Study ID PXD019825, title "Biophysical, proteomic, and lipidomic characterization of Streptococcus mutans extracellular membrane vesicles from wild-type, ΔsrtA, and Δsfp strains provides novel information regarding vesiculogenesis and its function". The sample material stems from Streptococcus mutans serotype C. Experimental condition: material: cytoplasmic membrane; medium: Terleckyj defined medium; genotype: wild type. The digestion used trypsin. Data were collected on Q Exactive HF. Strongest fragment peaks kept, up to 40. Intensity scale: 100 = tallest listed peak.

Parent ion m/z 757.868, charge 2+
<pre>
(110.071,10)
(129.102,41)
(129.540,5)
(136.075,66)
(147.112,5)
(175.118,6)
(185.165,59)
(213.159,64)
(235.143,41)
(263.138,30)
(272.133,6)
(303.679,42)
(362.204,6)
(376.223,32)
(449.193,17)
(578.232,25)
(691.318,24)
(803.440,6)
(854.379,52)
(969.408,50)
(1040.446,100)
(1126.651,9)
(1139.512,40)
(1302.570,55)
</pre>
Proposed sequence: IVYVADYIEC(+57.02)NR, probability 0.99
Mods: carbamidomethylation on C10; Formula: C67H103N17O21S; Share of listed intensity explained: 85%; Backbone bonds with an ion: 9 of 11; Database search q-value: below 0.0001; Protein: bis(5'-nucleosyl)-tetraphosphatase (symmetrical) (yqeK, A0AAX1K272); Measured neutral mass: 1513.721 Da; Stretches of unproven order: I1-V2, C10-N11
Fragment annotation: y(1) +R at 175.118, y(3) +C(+57.02)N at 449.193, y(4) +E at 578.232, y(5) +I at 691.318, y(6) +Y at 854.379, y(7) +D at 969.408, y(8) +A at 1040.446, y(9) +V at 1139.512, y(10) +Y at 1302.570, b(2) +IV at 213.159, b(3) +Y at 376.223, y(2)-NH3 at 272.133, a(2) at 185.165, internal VY-CO at 235.143, internal VY at 263.138, internal VYV at 362.204, imm(Y) at 136.075